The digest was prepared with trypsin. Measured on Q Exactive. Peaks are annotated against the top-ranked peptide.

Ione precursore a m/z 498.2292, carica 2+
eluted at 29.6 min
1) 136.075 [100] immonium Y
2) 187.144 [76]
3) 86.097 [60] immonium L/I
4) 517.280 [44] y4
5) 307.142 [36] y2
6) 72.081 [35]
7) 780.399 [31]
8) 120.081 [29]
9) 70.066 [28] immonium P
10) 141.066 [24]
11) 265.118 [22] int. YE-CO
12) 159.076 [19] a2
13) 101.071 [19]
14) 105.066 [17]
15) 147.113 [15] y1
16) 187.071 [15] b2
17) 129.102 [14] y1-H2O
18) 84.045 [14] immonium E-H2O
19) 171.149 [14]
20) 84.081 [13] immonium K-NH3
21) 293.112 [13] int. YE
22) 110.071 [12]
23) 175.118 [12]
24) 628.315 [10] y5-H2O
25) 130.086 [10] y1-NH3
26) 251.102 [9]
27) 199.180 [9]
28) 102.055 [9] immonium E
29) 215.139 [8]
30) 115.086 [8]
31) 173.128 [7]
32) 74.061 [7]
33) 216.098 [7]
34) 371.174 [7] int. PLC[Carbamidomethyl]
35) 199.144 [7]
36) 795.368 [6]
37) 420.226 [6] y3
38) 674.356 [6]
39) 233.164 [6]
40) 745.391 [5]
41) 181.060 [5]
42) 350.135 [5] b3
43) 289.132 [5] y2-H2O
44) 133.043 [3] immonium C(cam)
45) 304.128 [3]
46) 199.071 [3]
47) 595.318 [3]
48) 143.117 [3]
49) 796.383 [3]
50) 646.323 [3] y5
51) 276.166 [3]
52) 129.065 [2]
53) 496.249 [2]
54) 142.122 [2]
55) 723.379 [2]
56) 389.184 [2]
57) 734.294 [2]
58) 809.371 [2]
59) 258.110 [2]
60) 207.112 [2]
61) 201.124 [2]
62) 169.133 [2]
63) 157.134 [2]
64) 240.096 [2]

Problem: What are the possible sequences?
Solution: ADYEPLC[Carbamidomethyl]K 99%

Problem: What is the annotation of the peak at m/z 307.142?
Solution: m/z: 307.142 | Ion: y2 | Description: the last 2 residues (CK), charge 1+